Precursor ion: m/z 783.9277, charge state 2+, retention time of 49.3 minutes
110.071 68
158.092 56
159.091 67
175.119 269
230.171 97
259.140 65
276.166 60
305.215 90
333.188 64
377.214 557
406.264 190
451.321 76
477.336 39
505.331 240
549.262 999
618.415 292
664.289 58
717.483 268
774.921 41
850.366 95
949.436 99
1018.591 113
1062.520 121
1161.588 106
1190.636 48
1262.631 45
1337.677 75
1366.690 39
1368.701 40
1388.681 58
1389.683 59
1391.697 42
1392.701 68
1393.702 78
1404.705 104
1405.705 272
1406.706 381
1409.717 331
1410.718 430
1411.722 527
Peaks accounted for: 175.119 is y1, 276.166 is y2, 377.214 is y3, 549.262 is y5, 664.289 is y6, 850.366 is y7, 949.436 is y8, 1062.520 is y9, 1161.588 is y10, 406.264 is b1, 505.331 is b2, 618.415 is b3, 717.483 is b4, 1018.591 is b6, 1190.636 is b8, 158.092 is y1-NH3, 259.140 is y2-NH3, 477.336 is a2, 774.921 is precursor-H2O(2+), 159.091 is immonium W, 305.215 is tag ion
Best match: [+304.2071]-TVIVWDGDTTR
Probability: 0.99
Modified residues: a TMTpro tag on the N-terminus; Chemical formula: C63[13C]7H112N16[15N]2O22; Precursor error: +2.2 ppm; Explained intensity: 58%; Cleavages seen: 9 of 10; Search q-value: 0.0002; Source protein: WD repeat-containing protein 41 (WDR41, Q9HAD4); Order not fixed by the main ion series: G7-D8

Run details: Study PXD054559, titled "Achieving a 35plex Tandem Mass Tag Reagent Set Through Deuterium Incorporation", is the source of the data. The sample was prepared from Homo sapiens. Conditions of this sample: material: cells. Enzyme: trypsin. The technique used to fragment the peptides was HCD.